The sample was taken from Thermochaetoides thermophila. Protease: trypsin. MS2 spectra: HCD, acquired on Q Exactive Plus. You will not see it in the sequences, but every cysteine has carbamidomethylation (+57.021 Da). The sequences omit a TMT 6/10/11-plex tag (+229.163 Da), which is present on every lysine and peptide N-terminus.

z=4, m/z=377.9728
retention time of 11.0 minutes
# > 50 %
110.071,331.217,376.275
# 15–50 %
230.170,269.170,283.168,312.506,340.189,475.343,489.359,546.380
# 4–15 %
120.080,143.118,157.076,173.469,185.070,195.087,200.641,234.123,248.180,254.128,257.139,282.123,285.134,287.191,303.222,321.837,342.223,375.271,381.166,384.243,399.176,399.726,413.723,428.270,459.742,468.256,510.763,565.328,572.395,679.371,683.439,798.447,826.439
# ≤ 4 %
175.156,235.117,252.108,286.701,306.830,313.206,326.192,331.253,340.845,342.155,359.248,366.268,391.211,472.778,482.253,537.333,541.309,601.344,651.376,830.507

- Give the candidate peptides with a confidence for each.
  * TPHNFHGIK, 99%

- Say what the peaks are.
  110.071 immonium H
120.080 immonium F
195.087 int(HG)
230.170 intact tag
235.117 int(PH)
252.108 int(HN)
257.139 int(FH-CO)
283.168 b3++
285.134 int(FH)
303.222 a1+
321.837 b6+++
331.217 b1+
340.189 b4++
340.845 b7+++
342.155 int(FHG)
342.223 y4++
359.248 y1-NH3+
376.275 y1+
399.176 int(HNF)
413.723 b5++
428.270 b2+
472.778 y6++
482.253 b6++
489.359 y2+
510.763 b7++
537.333 a3+
541.309 y7++
546.380 y3+
565.328 b3+
651.376 a4+
679.371 b4+
683.439 y4+
798.447 a5+
826.439 b5+
830.507 y5+